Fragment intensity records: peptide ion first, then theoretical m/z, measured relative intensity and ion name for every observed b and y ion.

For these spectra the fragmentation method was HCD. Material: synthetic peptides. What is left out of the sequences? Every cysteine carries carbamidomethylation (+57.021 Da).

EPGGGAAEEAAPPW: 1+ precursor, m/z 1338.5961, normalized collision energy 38
	205.097 / 8 <y1>
	227.103 / 2 <b2>
	284.124 / 2 <b3>
	302.150 / 100 <y2>
	341.146 / 1 <b4>
	398.167 / 2 <b5>
	399.203 / 62 <y3>
	469.204 / 4 <b6>
	540.241 / 9 <b7>
	669.284 / 5 <b8>
	798.326 / 1 <b9>
	869.364 / 1 <b10>
	940.401 / 1 <b11>

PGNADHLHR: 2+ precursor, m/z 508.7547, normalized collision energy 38
	155.081 / 50 <b2>
	175.119 / 100 <y1>
	269.124 / 21 <b3>
	312.178 / 36 <y2>
	374.696 / 12 <y6++>
	425.262 / 13 <y3>
	431.718 / 21 <y7++>
	460.228 / 49 <y8++>
	562.321 / 36 <y4>
	677.348 / 35 <y5>
	919.449 / 44 <y8>

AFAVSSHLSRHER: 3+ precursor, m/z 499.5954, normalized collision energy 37
	175.119 / 29 <y1>
	219.113 / 42 <b2>
	290.150 / 12 <b3>
	304.162 / 2 <y2>
	399.222 / 2 <y6++>
	407.216 / 3 <b8++>
	441.220 / 9 <y3>
	450.732 / 3 <b9++>
	467.752 / 7 <y7++>
	511.268 / 10 <y8++>
	554.784 / 58 <y9++>
	597.322 / 1 <y4>
	604.318 / 48 <y10++>
	639.837 / 100 <y11++>
	684.354 / 2 <y5>
	713.371 / 9 <y12++>
	797.438 / 1 <y6>
	813.425 / 1 <b8>
	900.457 / 1 <b9>
	1021.529 / 1 <y8>

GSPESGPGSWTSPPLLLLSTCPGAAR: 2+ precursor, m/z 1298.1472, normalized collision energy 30
	175.119 / 6 <y1>
	246.156 / 4 <y2>
	371.156 / 5 <b4>
	471.267 / 29 <y5>
	631.298 / 18 <y6>
	732.346 / 18 <y7>
	733.413 / 5 <y14++>
	819.378 / 46 <y8>
	932.462 / 29 <y9>
	942.395 / 5 <b10>
	1041.046 / 15 <y20++>
	1043.443 / 4 <b11>
	1045.546 / 34 <y10>
	1130.475 / 12 <b12>
	1158.630 / 15 <y11>
	1226.120 / 13 <y24++>
	1368.767 / 7 <y13>
	1465.820 / 100 <y14>
	1552.852 / 29 <y15>
	1653.899 / 19 <y16>

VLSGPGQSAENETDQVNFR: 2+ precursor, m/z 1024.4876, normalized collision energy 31
	175.119 / 27 <y1>
	213.160 / 30 <b2>
	300.192 / 5 <b3>
	322.187 / 28 <y2>
	357.213 / 4 <b4>
	436.230 / 80 <y3>
	511.287 / 4 <b6>
	535.299 / 38 <y4>
	639.346 / 11 <b7>
	663.357 / 75 <y5>
	726.378 / 5 <b8>
	769.348 / 3 <y13++>
	778.384 / 30 <y6>
	797.415 / 3 <b9>
	846.385 / 76 <y15++>
	874.895 / 35 <y16++>
	879.432 / 54 <y7>
	918.411 / 16 <y17++>
	926.458 / 3 <b10>
	974.953 / 2 <y18++>
	1008.474 / 32 <y8>
	1122.517 / 54 <y9>
	1169.543 / 2 <b12>
	1251.560 / 53 <y10>
	1322.597 / 56 <y11>
	1409.629 / 100 <y12>
	1537.688 / 11 <y13>
	1594.709 / 12 <y14>
	1691.762 / 9 <y15>
	1748.783 / 3 <y16>
	1835.815 / 5 <y17>

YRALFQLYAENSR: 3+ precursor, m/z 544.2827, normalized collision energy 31
	175.119 / 8 <y1>
	252.650 / 1 <b4++>
	262.151 / 2 <y2>
	288.640 / 2 <y5++>
	320.172 / 2 <b2>
	326.184 / 5 <b5++>
	370.172 / 7 <y6++>
	376.194 / 14 <y3>
	390.214 / 12 <b6++>
	391.209 / 2 <b3>
	426.714 / 1 <y7++>
	446.756 / 5 <b7++>
	504.293 / 20 <b4>
	505.237 / 35 <y4>
	528.287 / 1 <b8++>
	576.274 / 100 <y5>
	651.361 / 28 <b5>
	739.337 / 87 <y6>
	779.420 / 59 <b6>
	852.421 / 26 <y7>
	892.504 / 35 <b7>
	980.480 / 1 <y8>
	1055.567 / 3 <b8>